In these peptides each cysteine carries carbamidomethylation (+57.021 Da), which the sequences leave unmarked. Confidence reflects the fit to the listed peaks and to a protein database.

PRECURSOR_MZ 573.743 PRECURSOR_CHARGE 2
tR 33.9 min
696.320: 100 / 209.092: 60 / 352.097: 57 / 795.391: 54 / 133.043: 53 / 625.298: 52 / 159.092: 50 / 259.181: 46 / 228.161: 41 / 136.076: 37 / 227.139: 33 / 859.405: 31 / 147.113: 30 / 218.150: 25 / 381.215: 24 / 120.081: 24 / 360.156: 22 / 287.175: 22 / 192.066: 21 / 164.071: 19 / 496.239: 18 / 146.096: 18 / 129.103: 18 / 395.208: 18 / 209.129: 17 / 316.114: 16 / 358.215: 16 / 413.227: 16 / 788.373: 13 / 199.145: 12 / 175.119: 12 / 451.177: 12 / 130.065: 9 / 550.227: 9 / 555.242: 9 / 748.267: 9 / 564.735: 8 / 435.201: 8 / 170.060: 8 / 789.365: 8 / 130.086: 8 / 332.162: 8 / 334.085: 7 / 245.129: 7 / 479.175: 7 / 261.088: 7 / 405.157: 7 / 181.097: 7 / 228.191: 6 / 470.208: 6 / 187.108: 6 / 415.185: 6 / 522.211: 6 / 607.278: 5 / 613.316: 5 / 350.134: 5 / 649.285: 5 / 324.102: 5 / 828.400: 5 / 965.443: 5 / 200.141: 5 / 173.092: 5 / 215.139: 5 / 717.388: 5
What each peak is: 147.113: y1 | 218.150: y2 | 381.215: y3 | 496.239: y4 | 696.320: y6 | 795.391: y7 | 192.066: b1 | 352.097: b2 | 129.103: y1-18 | 130.086: y1-17 | 200.141: y2-18 | 607.278: y5-18 | 334.085: b2-18 | 748.267: b6-18 | 164.071: a1 | 324.102: a2 | 564.735: precursor-18^2 | 316.114: int. AED | 350.134: int. DYA | 415.185: int. VAED | 479.175: int. AEDY | 133.043: imm. C(cam) | 136.076: imm. Y
Best candidate: [Formyl]-YCVAEDYAK 90%
Formula: C50H71N11O18S
Calculated monoisotopic mass: 1145.4699 Da
Backbone bonds with an ion: 7 of 8
Precursor neutral mass: 1145.471 Da
Order taken from the database: A4-E5

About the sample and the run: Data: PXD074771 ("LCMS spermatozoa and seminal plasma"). The sample derives from Equus caballus. The sample: material: seminal plasma. Proteins were proteolysed with trypsin. MS2 spectra: HCD, acquired on Q Exactive HF.